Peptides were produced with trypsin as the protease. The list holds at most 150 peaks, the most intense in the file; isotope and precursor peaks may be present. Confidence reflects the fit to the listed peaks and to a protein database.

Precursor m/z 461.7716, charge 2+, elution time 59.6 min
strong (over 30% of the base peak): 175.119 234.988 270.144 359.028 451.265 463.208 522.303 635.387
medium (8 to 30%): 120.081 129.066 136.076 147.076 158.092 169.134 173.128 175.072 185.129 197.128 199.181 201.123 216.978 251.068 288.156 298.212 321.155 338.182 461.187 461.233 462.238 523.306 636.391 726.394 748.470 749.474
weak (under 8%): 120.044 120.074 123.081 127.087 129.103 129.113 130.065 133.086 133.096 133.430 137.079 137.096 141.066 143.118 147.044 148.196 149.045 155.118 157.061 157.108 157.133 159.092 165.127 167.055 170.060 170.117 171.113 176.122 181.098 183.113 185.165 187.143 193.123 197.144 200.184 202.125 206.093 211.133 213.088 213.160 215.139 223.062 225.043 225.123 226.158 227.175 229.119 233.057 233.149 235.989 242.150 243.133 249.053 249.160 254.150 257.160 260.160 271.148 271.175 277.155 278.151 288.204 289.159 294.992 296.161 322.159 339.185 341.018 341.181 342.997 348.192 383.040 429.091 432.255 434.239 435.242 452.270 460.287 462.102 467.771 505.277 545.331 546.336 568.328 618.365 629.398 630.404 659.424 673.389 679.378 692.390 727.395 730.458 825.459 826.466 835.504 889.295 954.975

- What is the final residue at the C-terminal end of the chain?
  Arginine, symbol R.

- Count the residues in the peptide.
  Residue count: 8.

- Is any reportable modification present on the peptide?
  No, none.

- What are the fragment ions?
  175.119	y1 +R
338.182	y2 +Y
451.265	y3 +L
522.303	y4 +A
635.387	y5 +L
748.470	y6 +L
835.504	y7 +S
175.072	b2 +SS
288.156	b3 +L
157.108	y1-H2O
158.092	y1-NH3
321.155	y2-NH3
434.239	y3-NH3
505.277	y4-NH3
618.365	y5-NH3
157.061	b2-H2O
270.144	b3-H2O
147.076	a2
260.160	a3
157.133	internal-LA-CO
173.128	internal-SL-CO
183.113	internal-SL-H2O
185.129	internal-LA
199.181	internal-LL-CO
201.123	internal-SL
227.175	internal-LL
249.160	internal-LY-CO
277.155	internal-LY
298.212	internal-LLA
348.192	internal-ALY
129.113	imm R
136.076	imm Y
137.079	imm Y M+1
176.122	y1 M+1
200.184	internal-LL-CO M+1
202.125	internal-SL M+1
271.148	b3-H2O M+1
289.159	b3 M+1
322.159	y2-NH3 M+1
339.185	y2 M+1
435.242	y3-NH3 M+1
452.270	y3 M+1
523.306	y4 M+1
636.391	y5 M+1
749.474	y6 M+1

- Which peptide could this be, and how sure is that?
  SSLLALYR
Estimated probability: 99%

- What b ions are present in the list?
  b2 and b3.

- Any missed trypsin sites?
  There are none.

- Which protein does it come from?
  N-terminal acetyltransferase B complex subunit NAA25 homolog (PTSG_11159, F2USL3, Salpingoeca rosetta), residues 393 to 400.

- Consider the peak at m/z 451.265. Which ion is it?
  That's y3 at m/z 451.265, in other words the last 3 residues (LYR), charge 1+.